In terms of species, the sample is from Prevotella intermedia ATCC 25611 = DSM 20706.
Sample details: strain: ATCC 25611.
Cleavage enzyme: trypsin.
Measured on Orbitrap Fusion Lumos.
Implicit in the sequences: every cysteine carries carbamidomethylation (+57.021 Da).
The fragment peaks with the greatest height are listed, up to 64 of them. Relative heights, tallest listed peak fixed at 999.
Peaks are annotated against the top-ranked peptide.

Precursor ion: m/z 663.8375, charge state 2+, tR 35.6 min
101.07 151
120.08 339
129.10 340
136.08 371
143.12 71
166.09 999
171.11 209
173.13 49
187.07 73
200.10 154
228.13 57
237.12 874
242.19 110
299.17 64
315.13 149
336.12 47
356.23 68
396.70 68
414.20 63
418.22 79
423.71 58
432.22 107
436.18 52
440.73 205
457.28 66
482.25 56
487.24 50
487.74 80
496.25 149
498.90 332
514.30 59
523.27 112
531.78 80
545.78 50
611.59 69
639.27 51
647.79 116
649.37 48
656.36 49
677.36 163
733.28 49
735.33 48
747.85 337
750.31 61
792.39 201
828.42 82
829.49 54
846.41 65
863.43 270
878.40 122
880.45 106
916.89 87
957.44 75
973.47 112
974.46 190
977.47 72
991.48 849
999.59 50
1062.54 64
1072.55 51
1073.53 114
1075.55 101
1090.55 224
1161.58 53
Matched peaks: 166.09 (y1), 237.12 (y2), 242.19 (b2), 356.23 (b3), 457.28 (b4), 514.30 (b5), 677.36 (b6), 792.39 (b7), 396.70 (b7(2+)), 863.43 (b8), 432.22 (b8(2+)), 991.48 (b9), 496.25 (b9(2+)), 1090.55 (b10), 545.78 (b10(2+)), 1161.58 (b11), 423.71 (b8-NH3(2+)), 973.47 (b9-H2O), 974.46 (b9-NH3), 487.24 (b9-H2O(2+)), 1072.55 (b10-H2O), 1073.53 (b10-NH3), 649.37 (a6), 143.12 (VA-CO internal), 171.11 (VA internal), 187.07 (DA internal), 200.10 (AQ internal), 228.13 (QV internal), 299.17 (AQV internal), 315.13 (DAQ internal), 336.12 (GYD internal), 414.20 (DAQV internal), 436.18 (NTGY internal), 101.07 (immonium Q), 120.08 (immonium F), 136.08 (immonium Y)
Hits:
- LKNTGYDAQVAF (very strong)
Modified residues: none | Formula: C60H91N15O19 | Order not fixed by the main ion series: L1-K2